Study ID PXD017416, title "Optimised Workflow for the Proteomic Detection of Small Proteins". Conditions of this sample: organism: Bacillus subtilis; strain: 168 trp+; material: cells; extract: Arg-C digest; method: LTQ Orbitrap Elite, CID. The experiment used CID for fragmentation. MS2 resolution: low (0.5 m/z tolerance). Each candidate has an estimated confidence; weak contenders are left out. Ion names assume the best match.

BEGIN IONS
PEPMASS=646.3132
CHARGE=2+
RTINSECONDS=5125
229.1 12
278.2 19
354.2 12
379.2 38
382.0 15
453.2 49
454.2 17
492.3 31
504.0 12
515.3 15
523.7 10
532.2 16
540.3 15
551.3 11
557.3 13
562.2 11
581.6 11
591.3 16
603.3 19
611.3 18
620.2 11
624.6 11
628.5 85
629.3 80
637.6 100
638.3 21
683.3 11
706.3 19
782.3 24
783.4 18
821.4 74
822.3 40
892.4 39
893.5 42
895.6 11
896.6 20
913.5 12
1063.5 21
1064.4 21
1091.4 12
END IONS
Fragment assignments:
229.1: b(2)
278.2: y(2)
354.2: y(6)(2+)
379.2: y(3)
453.2: b(5)-18
492.3: y(4)
532.2: y(10)(2+)
591.3: y(5)
637.6: p-18(2+)
683.3: b(7)-18
706.3: y(6)
782.3: b(8)-18
821.4: y(7)
822.3: y(7) 13C
892.4: y(8)
913.5: b(9)
1063.5: y(10)
ID: EVGNADDVLTMK (0.99)
Modifications: none | Monoisotopic mass: 1290.6126 Da | Share of listed intensity explained: 51% | Cleavages seen: 8 of 11 | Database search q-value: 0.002 | Precursor neutral mass: 1290.612 Da | Specificity: one end was not made by the enzyme